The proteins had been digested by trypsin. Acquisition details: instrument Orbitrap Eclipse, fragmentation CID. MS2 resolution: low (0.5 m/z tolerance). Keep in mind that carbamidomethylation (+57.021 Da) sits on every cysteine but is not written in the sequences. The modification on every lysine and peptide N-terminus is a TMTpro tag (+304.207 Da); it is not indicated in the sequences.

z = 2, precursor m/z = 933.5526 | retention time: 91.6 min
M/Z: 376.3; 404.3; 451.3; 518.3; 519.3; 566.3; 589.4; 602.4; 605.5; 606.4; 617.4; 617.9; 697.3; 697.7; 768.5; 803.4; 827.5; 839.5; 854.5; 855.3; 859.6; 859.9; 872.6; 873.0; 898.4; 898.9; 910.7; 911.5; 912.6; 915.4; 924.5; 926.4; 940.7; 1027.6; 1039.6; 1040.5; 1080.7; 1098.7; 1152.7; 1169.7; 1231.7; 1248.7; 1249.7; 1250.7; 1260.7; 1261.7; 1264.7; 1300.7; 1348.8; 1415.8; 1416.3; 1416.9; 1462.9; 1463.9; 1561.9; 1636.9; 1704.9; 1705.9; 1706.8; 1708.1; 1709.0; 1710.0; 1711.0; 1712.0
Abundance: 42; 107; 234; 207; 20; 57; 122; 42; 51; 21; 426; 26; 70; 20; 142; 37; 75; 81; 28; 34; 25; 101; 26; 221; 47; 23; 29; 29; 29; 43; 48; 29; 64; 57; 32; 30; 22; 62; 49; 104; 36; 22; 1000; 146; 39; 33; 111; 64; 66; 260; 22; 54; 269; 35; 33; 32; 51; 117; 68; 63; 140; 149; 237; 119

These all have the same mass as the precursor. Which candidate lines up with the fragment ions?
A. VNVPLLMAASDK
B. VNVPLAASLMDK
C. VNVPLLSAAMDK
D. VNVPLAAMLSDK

C fits best. In terms of matched b and y ions, the counts are 15 for A, 16 for B, 21 for C and 14 for D.

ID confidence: firm
Interpreted peaks: 1249.7 = y9 | 617.4 = b3 | 1462.9 = y11 | 1415.8 = b11 | 451.3 = y1 | 518.3 = b2 | 1250.7 = y9 iso1 | 768.5 = y4 | 589.4 = a3 | 404.3 = b1 | 1169.7 = b9 | 839.5 = y5 | 827.5 = b5 | 1348.8 = y10 | 1300.7 = b10 | 940.7 = b6 | 1098.7 = b8 | 566.3 = y2 | 1027.6 = b7 | 924.5 = p-H2O++ | 376.3 = a1 | 1231.7 = y9-H2O | 1463.9 = y11 iso1 | 1039.6 = y7 | 912.6 = a6 | 926.4 = y6 | 1080.7 = b8-H2O | 519.3 = b2 iso1